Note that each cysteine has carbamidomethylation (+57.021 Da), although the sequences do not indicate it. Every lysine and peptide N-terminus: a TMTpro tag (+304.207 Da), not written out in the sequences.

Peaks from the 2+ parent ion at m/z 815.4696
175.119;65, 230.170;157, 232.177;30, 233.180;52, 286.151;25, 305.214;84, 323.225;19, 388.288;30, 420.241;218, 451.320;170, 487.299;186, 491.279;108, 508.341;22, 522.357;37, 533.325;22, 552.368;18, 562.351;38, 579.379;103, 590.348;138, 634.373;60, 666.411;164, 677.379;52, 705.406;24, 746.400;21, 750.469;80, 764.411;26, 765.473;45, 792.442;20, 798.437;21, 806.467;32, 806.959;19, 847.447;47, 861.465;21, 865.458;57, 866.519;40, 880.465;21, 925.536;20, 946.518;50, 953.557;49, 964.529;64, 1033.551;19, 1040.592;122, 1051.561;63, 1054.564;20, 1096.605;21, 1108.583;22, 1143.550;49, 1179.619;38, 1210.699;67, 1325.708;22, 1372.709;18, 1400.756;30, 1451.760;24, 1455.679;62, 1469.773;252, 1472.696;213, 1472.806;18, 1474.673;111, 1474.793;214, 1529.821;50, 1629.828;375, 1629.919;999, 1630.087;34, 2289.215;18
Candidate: DAVSSTVSGAK
Confidence in the match: confident
Alternatives: none in contention
Modified residues: only the fixed ones
Elemental formula: C57[13C]14H122N14[15N]4O24
Calculated monoisotopic mass: 1628.9230 Da
Explained intensity: 36%
Backbone bonds with an ion: 10 of 10
Assignments: y1 +K (451.320) | y2 +A (522.357) | y3 +G (579.379) | y4 +S (666.411) | y5 +V (765.473) | y6 +T (866.519) | y7 +S (953.557) | y8 +S (1040.592) | y10 +AV (1210.699) | b1 +D (420.241) | b2 +A (491.279) | b3 +V (590.348) | b4 +S (677.379) | b5 +S (764.411) | b6 +T (865.458) | b7 +V (964.529) | b8 +S (1051.561) | b9 +G (1108.583) | b10 +A (1179.619) | b5-H2O (746.400) | b6-H2O (847.447) | b7-H2O (946.518) | b8-H2O (1033.551) | a3 (562.351) | precursor-H2O^2 (806.467) | precursor-NH3^2 (806.959) | cleaved tag (305.214)

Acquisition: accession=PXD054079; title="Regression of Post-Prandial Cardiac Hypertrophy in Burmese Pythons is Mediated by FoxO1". Derived from Python bivittatus. The sample: material: heart ventricle tissue; mixed: pooled feeding timepoints (TMT multiplex). The digest was prepared with trypsin. Instrument: Q Exactive HF-X. Charge deconvolution was applied to those fragments whose charge was readable.